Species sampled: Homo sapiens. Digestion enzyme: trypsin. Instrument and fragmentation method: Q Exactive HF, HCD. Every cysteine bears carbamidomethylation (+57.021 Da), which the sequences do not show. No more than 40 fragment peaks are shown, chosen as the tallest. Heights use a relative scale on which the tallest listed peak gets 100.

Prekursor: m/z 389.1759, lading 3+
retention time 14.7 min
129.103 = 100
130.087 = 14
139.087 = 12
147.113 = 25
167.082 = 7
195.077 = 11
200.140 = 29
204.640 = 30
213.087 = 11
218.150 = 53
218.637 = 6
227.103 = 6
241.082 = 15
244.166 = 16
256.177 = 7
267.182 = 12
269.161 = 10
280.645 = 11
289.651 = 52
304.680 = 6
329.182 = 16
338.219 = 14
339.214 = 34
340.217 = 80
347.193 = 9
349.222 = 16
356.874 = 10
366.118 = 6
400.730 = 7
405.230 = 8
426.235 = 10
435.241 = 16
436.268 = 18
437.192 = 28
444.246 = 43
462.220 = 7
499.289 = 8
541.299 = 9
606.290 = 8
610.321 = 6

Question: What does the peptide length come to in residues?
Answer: Number of residues: 10.

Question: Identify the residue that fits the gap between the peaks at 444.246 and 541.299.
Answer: The match is proline (P): gap 97.053, residue mass 97.053.

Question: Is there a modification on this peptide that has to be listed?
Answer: Yes, the peptide has phosphorylation on S5.

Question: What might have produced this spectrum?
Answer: {"EEAKS(+79.97)PPEAK": "99%"}

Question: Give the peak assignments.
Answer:
ion	m/z
y1-H2O+	129.10
y1-NH3+	130.09
y1+	147.11
y2-H2O+	200.14
y2+	218.15
b2-H2O+	241.08
y3-H2O+	329.18
y3+	347.19
y8-H3PO4++	405.23
y4-H2O+	426.24
y4+	444.25
y5+	541.30
y6-H3PO4+	610.32